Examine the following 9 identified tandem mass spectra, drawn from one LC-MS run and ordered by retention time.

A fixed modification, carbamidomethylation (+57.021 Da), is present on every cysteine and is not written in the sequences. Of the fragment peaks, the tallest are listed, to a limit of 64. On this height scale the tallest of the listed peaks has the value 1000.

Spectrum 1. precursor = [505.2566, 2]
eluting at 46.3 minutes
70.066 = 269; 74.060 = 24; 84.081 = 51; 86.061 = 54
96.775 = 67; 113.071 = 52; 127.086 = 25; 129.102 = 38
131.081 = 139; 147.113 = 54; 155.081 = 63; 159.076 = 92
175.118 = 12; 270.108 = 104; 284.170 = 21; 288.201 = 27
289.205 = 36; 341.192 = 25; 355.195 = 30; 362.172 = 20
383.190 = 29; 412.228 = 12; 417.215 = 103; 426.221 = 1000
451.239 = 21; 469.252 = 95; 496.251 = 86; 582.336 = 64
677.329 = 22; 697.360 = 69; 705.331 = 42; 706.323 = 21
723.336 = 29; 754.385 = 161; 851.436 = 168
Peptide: GTPGDLGAGHK [very strong, 99%]
Interpreted peaks:
mz,ion
426.221,y9++
70.066,imm P
851.436,y9
754.385,y8
131.081,a2
270.108,int PGD
417.215,y9-H2O++
469.252,y5
159.076,b2
496.251,precursor-H2O++
697.360,y7
582.336,y6
155.081,int PG
147.113,y1
84.081,imm K-NH3
129.102,y1-H2O
383.190,int PGDL
127.086,int PG-CO
341.192,y3
74.060,imm T
284.170,y2
412.228,y4

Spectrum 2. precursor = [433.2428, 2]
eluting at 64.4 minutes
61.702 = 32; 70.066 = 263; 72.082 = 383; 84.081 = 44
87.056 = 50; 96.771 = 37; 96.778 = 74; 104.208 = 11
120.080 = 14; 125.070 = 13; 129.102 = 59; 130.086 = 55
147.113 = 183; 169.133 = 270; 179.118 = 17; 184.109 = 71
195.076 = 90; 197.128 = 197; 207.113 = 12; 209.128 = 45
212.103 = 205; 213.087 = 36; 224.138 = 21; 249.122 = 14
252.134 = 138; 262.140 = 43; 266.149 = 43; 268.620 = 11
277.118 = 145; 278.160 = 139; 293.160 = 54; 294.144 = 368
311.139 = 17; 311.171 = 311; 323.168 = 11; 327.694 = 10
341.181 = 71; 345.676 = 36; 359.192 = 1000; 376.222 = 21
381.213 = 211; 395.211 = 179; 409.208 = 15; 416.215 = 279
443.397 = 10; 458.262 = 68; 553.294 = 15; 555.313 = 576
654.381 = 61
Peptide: NPVPVPDK [very strong, 99%]
Interpreted peaks:
mz,ion
359.192,y3
555.313,y5
72.082,imm V
294.144,b3-NH3
311.171,b3
169.133,int PV-CO
70.066,imm P
212.103,b2
197.128,int PV
147.113,y1
278.160,y5++
195.076,b2-NH3
184.109,a2
341.181,y3-H2O
458.262,y4
654.381,y6
129.102,y1-H2O
130.086,y1-NH3
293.160,b3-H2O
87.056,a1
84.081,imm K-NH3
262.140,y2
213.087,int PD
376.222,y7++
409.208,int PVPD
327.694,y6++

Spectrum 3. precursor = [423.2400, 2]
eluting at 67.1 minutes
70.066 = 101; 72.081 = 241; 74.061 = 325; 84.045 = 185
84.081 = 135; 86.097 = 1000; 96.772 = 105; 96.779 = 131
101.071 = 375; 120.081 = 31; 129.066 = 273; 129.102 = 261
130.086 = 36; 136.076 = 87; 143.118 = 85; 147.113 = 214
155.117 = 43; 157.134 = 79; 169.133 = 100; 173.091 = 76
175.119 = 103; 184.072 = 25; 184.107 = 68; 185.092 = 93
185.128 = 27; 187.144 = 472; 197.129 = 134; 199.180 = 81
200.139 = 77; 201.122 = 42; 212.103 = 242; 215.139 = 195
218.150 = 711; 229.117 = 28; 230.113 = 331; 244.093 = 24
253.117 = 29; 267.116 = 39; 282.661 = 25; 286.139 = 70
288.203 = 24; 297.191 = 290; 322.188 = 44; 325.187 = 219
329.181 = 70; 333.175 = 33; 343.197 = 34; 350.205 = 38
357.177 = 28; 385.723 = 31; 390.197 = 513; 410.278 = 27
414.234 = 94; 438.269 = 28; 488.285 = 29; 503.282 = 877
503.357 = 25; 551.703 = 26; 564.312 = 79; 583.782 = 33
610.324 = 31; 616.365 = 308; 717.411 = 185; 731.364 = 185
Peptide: GATLIGDAK [very strong, 99%]
Interpreted peaks:
mz,ion
86.097,imm L/I
503.282,y5
218.150,y2
390.197,y4
187.144,int TL-CO
101.071,a2
230.113,b3
74.061,imm T
616.365,y6
129.066,b2
129.102,y1-H2O
212.103,b3-H2O
325.187,b4-H2O
147.113,y1
215.139,int TL
717.411,y7
84.081,imm K-NH3
197.129,int TL-H2O
414.234,precursor-H2O++
200.139,y2-H2O
173.091,int AT
286.139,int IGD
201.122,y2-NH3
350.205,y7-H2O++
130.086,y1-NH3
343.197,b4
333.175,y3
385.723,y8-H2O++
610.324,b7-H2O
357.177,int IGDA
438.269,b5-H2O
244.093,int GDA

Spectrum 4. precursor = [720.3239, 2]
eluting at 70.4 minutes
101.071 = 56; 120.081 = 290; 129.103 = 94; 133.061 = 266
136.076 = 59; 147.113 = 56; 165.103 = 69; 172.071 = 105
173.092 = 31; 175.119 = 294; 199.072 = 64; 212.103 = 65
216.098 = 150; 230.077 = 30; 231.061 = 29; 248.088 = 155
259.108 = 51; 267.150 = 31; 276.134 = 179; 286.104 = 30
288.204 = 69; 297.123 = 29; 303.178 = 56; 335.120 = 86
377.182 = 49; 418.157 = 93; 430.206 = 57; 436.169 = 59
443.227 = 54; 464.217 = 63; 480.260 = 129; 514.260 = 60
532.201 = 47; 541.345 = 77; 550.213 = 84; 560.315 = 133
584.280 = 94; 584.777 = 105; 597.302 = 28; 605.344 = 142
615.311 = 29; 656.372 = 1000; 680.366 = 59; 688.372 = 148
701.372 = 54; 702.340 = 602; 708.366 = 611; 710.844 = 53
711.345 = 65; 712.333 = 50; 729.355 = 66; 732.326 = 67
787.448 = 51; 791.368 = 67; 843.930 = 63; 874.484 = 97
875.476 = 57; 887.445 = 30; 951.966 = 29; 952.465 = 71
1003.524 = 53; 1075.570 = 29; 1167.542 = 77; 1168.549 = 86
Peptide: FQTASQQVNTSDN [very strong, 99%]
Interpreted peaks:
mz,ion
120.081,imm F
133.061,y1
276.134,b2
248.088,y2
418.157,y4-H2O
335.120,y3
550.213,y5
791.368,b7
436.169,y4
430.206,b4-H2O
101.071,imm Q
443.227,int SQQV
259.108,b2-NH3
377.182,b3
532.201,y5-H2O
230.077,y2-H2O
231.061,y2-NH3

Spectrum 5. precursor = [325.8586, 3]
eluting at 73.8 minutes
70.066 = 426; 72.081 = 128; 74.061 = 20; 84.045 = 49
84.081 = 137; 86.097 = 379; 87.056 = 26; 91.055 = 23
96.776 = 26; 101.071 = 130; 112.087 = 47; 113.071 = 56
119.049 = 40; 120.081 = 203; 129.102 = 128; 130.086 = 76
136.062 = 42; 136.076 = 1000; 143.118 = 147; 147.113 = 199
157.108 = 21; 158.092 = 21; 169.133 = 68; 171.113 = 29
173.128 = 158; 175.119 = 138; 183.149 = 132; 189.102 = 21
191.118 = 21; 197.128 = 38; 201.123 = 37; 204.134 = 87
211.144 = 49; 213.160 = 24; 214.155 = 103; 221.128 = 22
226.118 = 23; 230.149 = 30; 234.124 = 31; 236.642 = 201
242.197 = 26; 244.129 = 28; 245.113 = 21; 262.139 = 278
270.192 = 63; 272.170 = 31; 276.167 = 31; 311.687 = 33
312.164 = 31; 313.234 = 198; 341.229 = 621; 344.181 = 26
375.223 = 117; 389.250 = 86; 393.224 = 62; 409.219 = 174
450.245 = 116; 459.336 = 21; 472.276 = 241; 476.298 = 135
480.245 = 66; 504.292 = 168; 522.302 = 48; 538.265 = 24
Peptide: RLAYPIDK [very strong, 99%]
Interpreted peaks:
mz,ion
136.076,imm Y
341.229,b3
70.066,imm P
86.097,imm L/I
262.139,y2
472.276,y4
236.642,y4++
147.113,y1
313.234,a3
504.292,b4
84.081,imm K-NH3
476.298,a4
183.149,int PI-CO
129.102,y1-H2O
375.223,y3
130.086,y1-NH3
270.192,b2
211.144,int PI
112.087,imm R-NH3
244.129,y2-H2O
242.197,a2
245.113,y2-NH3
74.061,y1++

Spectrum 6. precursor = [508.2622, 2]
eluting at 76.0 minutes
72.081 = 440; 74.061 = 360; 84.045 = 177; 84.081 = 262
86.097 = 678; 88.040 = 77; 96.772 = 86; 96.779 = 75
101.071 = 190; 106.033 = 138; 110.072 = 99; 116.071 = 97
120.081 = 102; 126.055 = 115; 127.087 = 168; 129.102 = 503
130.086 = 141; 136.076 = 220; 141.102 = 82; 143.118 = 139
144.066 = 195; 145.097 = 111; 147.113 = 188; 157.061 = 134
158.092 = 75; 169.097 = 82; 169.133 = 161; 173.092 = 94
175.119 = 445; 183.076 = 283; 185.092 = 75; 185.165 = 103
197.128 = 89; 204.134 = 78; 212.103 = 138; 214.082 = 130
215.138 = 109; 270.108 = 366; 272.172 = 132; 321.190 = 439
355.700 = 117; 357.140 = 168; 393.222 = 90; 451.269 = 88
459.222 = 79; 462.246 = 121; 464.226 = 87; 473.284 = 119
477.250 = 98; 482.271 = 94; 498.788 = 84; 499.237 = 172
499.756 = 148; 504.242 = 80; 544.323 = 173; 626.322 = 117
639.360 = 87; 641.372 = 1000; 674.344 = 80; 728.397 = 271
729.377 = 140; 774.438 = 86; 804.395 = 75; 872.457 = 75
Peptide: (ac)-TGSSPALNAR [very strong, 99%]
Interpreted peaks:
mz,ion
641.372,y6
86.097,imm L/I
175.119,y1
321.190,y6++
270.108,b3-H2O
74.061,imm T
183.076,b2-H2O
144.066,b1
544.323,y5
357.140,b4-H2O
473.284,y4
355.700,y7-H2O++
116.071,a1
173.092,a2
141.102,int PA-CO
169.097,int PA
185.092,int SP
158.092,y1-NH3
872.457,y9

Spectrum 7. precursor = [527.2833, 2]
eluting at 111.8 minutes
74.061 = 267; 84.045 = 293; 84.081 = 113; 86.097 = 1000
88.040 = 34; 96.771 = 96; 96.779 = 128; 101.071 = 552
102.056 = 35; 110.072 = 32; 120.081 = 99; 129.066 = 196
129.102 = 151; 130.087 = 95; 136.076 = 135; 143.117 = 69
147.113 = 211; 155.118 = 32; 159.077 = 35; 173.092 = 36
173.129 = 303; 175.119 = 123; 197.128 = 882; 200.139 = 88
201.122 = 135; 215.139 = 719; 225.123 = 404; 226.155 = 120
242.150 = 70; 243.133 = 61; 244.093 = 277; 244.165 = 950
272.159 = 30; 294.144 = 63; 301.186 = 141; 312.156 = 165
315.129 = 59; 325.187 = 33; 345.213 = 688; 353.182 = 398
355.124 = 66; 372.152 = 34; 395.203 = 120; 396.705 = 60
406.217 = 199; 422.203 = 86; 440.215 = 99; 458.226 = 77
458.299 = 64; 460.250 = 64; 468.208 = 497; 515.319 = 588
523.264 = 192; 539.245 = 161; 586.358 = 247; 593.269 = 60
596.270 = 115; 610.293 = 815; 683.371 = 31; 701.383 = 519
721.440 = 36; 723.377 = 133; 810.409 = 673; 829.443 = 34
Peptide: (pyro)-QIQDAGITPK [very strong, 99%]
Interpreted peaks:
mz,ion
86.097,imm L/I
244.165,y2
197.128,a2
215.139,int IT
345.213,y3
515.319,y5
101.071,imm Q
701.383,y7
468.208,b4
225.123,b2
353.182,b3
84.045,a1
244.093,int QD
74.061,imm T
586.358,y6
147.113,y1
406.217,y8-H2O++
129.066,int AG
539.245,b5
129.102,y1-H2O
226.155,y2-H2O
596.270,b6
84.081,imm K-NH3
440.215,a4
130.087,y1-NH3
242.150,int IQ
458.299,y4
315.129,int QDA
372.152,int QDAG
88.040,imm D
829.443,y8
325.187,a3
683.371,y7-H2O
272.159,int GIT

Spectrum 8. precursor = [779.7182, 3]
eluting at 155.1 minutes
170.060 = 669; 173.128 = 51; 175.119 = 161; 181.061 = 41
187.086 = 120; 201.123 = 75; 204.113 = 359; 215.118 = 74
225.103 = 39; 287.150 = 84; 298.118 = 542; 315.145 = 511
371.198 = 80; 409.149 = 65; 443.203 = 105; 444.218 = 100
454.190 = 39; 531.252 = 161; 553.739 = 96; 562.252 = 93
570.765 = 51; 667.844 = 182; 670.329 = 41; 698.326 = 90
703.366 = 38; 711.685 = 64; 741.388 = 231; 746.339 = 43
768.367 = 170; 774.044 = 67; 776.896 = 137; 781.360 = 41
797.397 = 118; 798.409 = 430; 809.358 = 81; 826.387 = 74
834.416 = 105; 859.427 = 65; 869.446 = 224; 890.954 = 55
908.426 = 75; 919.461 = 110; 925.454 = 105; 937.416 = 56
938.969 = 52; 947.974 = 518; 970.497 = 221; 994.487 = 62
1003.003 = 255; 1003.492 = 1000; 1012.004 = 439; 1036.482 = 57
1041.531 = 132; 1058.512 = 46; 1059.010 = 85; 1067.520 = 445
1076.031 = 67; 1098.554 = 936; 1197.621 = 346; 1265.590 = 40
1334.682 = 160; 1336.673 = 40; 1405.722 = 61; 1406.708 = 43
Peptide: WQQGGLDFAHVGATAGPISGPDR [very strong, 99%]
Interpreted peaks:
mz,ion
1003.492,y21-NH3++
1098.554,y12
298.118,b2-NH3
947.974,y20++
315.145,b2
1067.520,y22-NH3++
1012.004,y21++
798.409,y8
1197.621,y13
1003.003,y21-H2O++
741.388,y7
869.446,y9
970.497,y10
667.844,y14++
531.252,y5
175.119,y1
1334.682,y14
776.896,y16++
1041.531,y11
919.461,y19++
834.416,y17++
443.203,b3
444.218,y4
562.252,b10-NH3++
287.150,a2
371.198,y7++
201.123,int IS
1076.031,y22++
774.044,precursor-NH3+++
1405.722,y15
890.954,y18++
173.128,int IS-CO
570.765,b10++
670.329,b6
703.366,y15++

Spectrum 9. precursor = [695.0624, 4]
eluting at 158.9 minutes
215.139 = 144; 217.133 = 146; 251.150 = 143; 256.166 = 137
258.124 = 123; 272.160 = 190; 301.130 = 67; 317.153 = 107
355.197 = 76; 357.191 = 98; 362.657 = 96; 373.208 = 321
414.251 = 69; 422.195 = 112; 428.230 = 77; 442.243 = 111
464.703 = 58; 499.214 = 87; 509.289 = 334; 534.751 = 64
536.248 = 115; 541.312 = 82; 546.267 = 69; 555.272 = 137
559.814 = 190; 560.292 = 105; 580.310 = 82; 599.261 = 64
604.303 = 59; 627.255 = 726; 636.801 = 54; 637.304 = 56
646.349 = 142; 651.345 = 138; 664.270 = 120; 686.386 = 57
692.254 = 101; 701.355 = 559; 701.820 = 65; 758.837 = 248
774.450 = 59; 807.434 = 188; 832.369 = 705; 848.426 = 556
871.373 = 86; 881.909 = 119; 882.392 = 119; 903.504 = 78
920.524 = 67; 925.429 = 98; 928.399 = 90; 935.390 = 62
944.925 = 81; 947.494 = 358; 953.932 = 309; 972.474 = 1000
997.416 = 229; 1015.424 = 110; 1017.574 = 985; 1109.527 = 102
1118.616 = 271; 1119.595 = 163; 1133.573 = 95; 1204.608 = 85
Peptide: LHSECPFGSVFDEYHPNDSAALER [very strong, 99%]
Interpreted peaks:
mz,ion
972.474,y9
627.255,b5
832.369,y14++
953.932,y17++
758.837,y13++
997.416,b9-H2O
251.150,b2
646.349,y6
555.272,y10++
256.166,int AAL
881.909,y15++
1015.424,b9
1109.527,y10
925.429,y16++
362.657,b6++
928.399,b8
499.214,b9-H2O++
871.373,b7
541.312,y5-H2O
944.925,y17-H2O++
546.267,y10-H2O++
301.130,int YH
599.261,a5
464.703,b8++
637.304,y11++ 13C
636.801,y11++

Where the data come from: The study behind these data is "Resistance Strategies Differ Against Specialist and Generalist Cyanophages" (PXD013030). Digestion enzyme: trypsin. Fragment spectra were generated by HCD and measured on Q Exactive.